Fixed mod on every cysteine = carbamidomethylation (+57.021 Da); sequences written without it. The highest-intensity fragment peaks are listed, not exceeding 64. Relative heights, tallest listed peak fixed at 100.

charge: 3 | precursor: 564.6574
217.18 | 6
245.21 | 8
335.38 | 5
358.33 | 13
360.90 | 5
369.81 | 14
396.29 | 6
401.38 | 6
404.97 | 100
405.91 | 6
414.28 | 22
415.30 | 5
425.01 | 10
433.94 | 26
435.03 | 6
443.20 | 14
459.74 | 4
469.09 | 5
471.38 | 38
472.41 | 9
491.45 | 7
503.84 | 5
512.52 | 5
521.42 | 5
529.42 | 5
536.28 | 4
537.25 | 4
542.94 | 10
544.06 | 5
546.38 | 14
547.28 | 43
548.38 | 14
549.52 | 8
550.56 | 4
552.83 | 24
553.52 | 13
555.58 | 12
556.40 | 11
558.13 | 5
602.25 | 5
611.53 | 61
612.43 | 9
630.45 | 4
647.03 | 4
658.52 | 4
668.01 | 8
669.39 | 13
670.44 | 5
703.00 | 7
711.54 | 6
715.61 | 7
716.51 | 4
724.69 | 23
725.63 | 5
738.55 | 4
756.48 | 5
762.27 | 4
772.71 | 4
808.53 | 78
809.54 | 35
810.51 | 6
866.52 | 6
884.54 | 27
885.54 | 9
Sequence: MILLPTSQPFYLLR (prob. 99%)
Modifications: none
Elemental formula: C81H130N18O19S
Backbone bonds with an ion: 9 of 13
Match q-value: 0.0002
From protein: Apextrin C-terminal domain-containing protein (CGI_10008030, K1Q5Z1)
Neutral mass: 1690.950 Da
Annotated peaks:
ion	m/z
a(2)	217.18
b(2)	245.21
b(3)	358.33
b(7)-H2O++	369.81
y(3)	401.38
y(6)++	404.97
b(8)-H2O++	433.94
b(8)++	443.20
b(4)	471.38
b(4) isotope	472.41
y(8)++	512.52
y(4)-H2O	546.38
y(10)++	611.53
y(11)++	668.01
b(6)	669.39
b(6) isotope	670.44
b(12)++	703.00
y(5)	711.54
y(12)++	724.69
b(7)	756.48
y(6)	808.53
y(6) isotope	809.54
b(8)-H2O	866.52
b(8)	884.54
b(8) isotope	885.54

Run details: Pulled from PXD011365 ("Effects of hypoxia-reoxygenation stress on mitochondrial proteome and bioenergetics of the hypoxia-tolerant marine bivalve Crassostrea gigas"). Sample organism: Magallana gigas. Conditions of this sample: material: gill mitochondria; extract: phosphoprotein-enriched mitochondrial proteins. Proteins were proteolysed with trypsin. Fragment masses are of low resolution, good to about 0.5 m/z.